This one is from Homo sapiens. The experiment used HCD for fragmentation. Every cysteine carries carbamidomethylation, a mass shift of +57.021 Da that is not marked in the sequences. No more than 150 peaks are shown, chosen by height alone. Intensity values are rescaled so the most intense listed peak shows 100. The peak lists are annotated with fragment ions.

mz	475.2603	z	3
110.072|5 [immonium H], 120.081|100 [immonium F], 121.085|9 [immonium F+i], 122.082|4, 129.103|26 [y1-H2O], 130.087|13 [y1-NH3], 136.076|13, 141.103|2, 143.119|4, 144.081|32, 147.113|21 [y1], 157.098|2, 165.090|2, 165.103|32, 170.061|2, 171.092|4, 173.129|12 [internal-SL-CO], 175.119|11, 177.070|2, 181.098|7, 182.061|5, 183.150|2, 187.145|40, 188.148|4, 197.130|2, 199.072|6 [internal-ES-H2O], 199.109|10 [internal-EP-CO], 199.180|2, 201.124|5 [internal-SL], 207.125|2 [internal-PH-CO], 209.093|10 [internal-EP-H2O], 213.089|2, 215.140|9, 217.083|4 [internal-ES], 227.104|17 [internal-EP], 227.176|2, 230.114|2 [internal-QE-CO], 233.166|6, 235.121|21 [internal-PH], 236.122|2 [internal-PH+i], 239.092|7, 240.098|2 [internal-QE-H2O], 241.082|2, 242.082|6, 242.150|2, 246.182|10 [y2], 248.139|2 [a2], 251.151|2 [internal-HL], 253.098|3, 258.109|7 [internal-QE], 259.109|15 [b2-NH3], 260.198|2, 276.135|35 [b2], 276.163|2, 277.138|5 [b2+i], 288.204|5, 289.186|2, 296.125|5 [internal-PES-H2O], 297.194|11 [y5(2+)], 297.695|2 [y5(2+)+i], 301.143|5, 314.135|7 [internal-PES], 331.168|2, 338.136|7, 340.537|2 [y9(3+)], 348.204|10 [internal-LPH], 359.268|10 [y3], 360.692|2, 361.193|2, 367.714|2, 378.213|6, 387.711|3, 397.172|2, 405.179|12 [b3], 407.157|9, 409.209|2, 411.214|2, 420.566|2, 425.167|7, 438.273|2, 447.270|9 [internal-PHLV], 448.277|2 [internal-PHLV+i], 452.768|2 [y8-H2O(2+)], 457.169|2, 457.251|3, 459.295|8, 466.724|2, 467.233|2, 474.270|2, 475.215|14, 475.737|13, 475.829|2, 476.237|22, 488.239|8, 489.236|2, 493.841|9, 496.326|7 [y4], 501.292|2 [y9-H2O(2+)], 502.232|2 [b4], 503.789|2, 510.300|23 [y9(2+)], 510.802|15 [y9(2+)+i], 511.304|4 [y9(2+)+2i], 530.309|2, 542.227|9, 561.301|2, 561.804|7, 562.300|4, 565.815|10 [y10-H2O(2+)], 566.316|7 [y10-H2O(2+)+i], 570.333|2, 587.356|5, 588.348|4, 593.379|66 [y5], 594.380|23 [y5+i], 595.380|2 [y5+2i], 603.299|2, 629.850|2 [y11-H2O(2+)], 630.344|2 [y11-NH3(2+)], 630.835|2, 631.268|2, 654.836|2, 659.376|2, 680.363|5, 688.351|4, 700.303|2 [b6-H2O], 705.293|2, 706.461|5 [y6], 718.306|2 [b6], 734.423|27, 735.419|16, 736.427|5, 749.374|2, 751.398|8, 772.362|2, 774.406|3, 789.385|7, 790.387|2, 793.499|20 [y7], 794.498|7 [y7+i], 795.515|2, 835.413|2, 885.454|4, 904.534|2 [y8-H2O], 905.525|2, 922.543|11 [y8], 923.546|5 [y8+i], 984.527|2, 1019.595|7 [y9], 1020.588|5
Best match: FQEPESLPHLVK (99%)
Mods: none | Chemical formula: C66H102N16O19 | Calculated monoisotopic mass: 1422.7507 Da | Precursor error: +5.9 ppm | Intensity explained: 56% | Bonds covered: 10 of 11 | Protein match: Interleukin-18 receptor accessory protein (IL18RAP, O95256) | Location: 517-528 | Species: Homo sapiens | Precursor neutral mass: 1422.759 Da | Residues whose order the peaks leave open: F1-Q2